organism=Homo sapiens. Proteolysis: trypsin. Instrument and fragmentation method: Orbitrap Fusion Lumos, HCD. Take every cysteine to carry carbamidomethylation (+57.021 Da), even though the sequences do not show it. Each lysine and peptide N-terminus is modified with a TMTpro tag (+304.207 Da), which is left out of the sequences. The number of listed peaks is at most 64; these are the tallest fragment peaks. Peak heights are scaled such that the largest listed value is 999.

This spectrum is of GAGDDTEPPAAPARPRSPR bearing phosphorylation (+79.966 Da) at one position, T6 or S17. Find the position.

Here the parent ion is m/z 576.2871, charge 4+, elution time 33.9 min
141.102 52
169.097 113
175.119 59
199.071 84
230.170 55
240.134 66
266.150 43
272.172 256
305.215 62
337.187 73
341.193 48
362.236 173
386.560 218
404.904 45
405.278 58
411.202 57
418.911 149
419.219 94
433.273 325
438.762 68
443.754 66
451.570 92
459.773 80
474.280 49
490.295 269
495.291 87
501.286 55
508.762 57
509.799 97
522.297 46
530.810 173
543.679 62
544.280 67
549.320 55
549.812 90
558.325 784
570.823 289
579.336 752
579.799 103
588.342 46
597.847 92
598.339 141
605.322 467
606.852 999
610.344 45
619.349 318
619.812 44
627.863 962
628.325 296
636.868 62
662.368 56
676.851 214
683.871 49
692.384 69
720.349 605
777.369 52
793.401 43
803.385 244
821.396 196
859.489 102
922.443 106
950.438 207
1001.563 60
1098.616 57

Site = S17; peptide = GAGDDTEPPAAPARPRS[+79.9663]PR. ion(s): y11++ at 628.325, y12++ at 676.851 and b7 at 950.438 | fits: S17 | does not fit: T6.

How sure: confident
Peaks accounted for: y1 at 175.12, y2 at 272.17, y8++ at 508.76, y9++ at 544.28, y10++ at 579.80, y11++ at 628.33, y11+++ at 419.22, y12++ at 676.85, y12+++ at 451.57, b1 at 362.24, b2 at 433.27, b3 at 490.30, b4 at 605.32, b5 at 720.35, b6 at 821.40, b7 at 950.44, y3-H3PO4 at 341.19, y8-H3PO4++ at 459.77, y9-H3PO4++ at 495.29, y10-H3PO4++ at 530.81, y11-H3PO4++ at 579.34, y11-NH3++ at 619.81, y12-H3PO4++ at 627.86, y13-H3PO4++ at 692.38, b6-H2O at 803.39, a2 at 405.28, a6 at 793.40, a7 at 922.44, internal PA-CO at 141.10, internal PA at 169.10, internal PAA at 240.13, internal PPA at 266.15, internal PPAA at 337.19, whole tag at 305.22